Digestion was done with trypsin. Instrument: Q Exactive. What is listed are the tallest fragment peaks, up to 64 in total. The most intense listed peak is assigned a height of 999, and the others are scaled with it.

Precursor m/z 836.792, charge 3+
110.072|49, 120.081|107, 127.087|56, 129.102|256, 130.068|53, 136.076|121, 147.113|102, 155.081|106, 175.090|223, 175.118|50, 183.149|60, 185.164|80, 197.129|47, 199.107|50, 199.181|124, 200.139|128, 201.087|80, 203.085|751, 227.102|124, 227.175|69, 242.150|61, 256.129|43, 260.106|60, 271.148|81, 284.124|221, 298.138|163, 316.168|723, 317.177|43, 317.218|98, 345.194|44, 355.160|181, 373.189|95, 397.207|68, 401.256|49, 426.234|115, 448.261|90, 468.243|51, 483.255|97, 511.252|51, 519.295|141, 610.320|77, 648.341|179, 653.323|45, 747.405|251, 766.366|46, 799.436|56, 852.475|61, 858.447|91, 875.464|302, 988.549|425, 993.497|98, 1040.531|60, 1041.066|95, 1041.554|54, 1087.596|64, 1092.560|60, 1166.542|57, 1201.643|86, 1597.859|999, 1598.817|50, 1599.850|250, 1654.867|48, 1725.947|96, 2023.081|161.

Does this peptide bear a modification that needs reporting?
None.

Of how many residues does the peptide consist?
Residues: 24.

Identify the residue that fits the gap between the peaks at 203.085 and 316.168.
The gap is 113.083, which matches leucine or isoleucine (L/I), residue mass 113.084.

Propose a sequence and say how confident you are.
1) MALLGPEAKPGELNVLQVEAMGLK, 0.99

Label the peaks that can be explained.
internal GP-CO at 127.087, y1-H2O at 129.102, y1 at 147.113, internal GP at 155.081, a2 at 175.090, internal PE-CO at 199.107, internal LL-CO at 199.181, internal AK at 200.139, internal EA at 201.087, b2 at 203.085, internal PE at 227.102, internal LL at 227.175, internal LQ at 242.150, internal AMG at 260.106, internal GPE at 284.124, internal PEA at 298.138, b3 at 316.168, y3 at 317.218, internal GPEA at 355.160, internal AMGL at 373.189, internal LGPE at 397.207, internal PEAK at 426.234, y4 at 448.261, internal PGELN at 511.252, y5 at 519.295, internal PGELNV at 610.320, y6 at 648.341, y7 at 747.405, y15++ at 799.436, y8 at 875.464, y9 at 988.549, y15 at 1597.859, y16 at 1725.947, y19 at 2023.081

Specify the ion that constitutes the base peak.
mz=1597.859; ion=y15; description=the last 15 residues (PGELNVLQVEAMGLK), charge 1+

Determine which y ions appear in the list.
y1, y3, y4, y5, y6, y7, y8, y9, y15, y16 and y19.

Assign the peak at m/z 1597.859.
The peak at m/z 1597.859 is y15: the last 15 residues (PGELNVLQVEAMGLK), charge 1+.

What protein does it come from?
Nucleoplasmin-like protein isoform X1 (102655896, A0A7M7H195), residues 46 to 69.